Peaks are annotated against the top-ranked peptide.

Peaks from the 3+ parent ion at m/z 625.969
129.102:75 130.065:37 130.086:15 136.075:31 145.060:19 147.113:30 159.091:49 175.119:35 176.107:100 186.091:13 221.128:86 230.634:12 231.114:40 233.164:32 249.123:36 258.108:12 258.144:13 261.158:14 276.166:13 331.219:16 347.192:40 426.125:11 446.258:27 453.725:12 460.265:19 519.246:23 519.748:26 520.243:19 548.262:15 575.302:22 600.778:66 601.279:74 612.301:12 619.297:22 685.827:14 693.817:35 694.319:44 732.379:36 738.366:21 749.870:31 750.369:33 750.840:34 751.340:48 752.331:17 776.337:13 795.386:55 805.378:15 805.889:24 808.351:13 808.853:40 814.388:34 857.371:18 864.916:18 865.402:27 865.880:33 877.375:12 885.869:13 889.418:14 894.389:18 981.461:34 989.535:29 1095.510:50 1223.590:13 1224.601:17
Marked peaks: 147.113: y1; 347.192: y3; 446.258: y4; 575.302: y5; 738.366: y6; 795.386: y7; 981.461: y8; 1095.510: y9; 548.262: y9^2; 1223.590: y10; 612.301: y10^2; 749.870: y13^2; 814.388: y14^2; 864.916: y15^2; 249.123: b2; 865.402: b15^2; 129.102: y1-18; 130.086: y1-17; 258.144: y2-18; 805.378: y14-18^2; 231.114: b2-18; 221.128: a2; 258.108: int. EGA; 136.075: immonium Y; 159.091: immonium W; 750.369: y13^2 isotope; 1224.601: y10 isotope
Interpretation: FTEGAFKNWGYEVAEK
Probability: 0.99
Modifications: none; Formula: C88H122N20O26; Theoretical neutral mass: 1874.8839 Da; Cleavages seen: 12 of 15; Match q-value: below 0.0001; Protein's organism: Bacillus atrophaeus

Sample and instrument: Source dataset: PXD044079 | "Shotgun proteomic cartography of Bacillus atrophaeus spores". Taxonomy: Bacillus atrophaeus ATCC 9372. Experimental condition: strain: ATCC 9372; material: spores; extract: SDS-PAGE single band, trypsin digest. Digest: trypsin. Mass spectrometer: Q Exactive HF.